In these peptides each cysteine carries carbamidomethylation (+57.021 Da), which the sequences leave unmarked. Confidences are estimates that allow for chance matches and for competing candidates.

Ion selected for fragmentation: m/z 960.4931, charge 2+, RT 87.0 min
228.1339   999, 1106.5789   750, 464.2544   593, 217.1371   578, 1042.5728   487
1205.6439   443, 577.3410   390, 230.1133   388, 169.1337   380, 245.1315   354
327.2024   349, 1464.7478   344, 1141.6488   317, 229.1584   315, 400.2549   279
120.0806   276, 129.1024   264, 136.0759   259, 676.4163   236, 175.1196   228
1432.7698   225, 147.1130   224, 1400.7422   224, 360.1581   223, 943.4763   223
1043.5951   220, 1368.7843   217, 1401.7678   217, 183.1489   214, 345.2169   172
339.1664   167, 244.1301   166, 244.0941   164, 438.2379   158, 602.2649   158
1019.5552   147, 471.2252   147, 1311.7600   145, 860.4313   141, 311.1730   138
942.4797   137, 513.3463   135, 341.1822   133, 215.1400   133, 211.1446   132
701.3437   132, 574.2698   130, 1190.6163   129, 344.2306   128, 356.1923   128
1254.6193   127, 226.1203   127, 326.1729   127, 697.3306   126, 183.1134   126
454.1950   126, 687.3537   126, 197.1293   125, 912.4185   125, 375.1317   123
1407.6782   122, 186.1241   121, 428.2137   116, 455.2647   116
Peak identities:
m/z 147.1130: y1 +K
m/z 464.2544: y4 +GM(ox)I
m/z 577.3410: y5 +I
m/z 676.4163: y6 +V
m/z 1019.5552: y9 +DDI
m/z 1106.5789: y10 +S
m/z 1205.6439: y11 +V
m/z 1432.7698: y14 +GGL
m/z 245.1315: b2 +IM
m/z 360.1581: b3 +D
m/z 602.2649: b6 +QGG
m/z 129.1024: y1-H2O
m/z 400.2549: y4-CH4SO
m/z 1042.5728: y10-CH4SO
m/z 1141.6488: y11-CH4SO
m/z 1311.7600: y13-CH4SO
m/z 1368.7843: y14-CH4SO
m/z 697.3306: b7-H2O
m/z 217.1371: a2
m/z 574.2698: a6
m/z 228.1339: internal GGL
m/z 327.2024: internal GGLV
m/z 356.1923: internal QGGL
m/z 375.1317: internal MDQ
Match: IMDQGGLVSDDIVIGM(ox)IK (0.99)
Monoisotopic mass: 1918.9744 Da
Precursor error: -1.4 ppm
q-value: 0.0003
Protein match: Adenylate kinase (ADK1, A0ABP0CF88)
Neutral mass: 1918.972 Da

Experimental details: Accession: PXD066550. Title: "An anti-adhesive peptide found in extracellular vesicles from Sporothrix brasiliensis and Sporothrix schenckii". Source species: Sporothrix sp. Protein cleavage by trypsin. Fragmentation was carried out by HCD, with Orbitrap Exploris 480 as the instrument.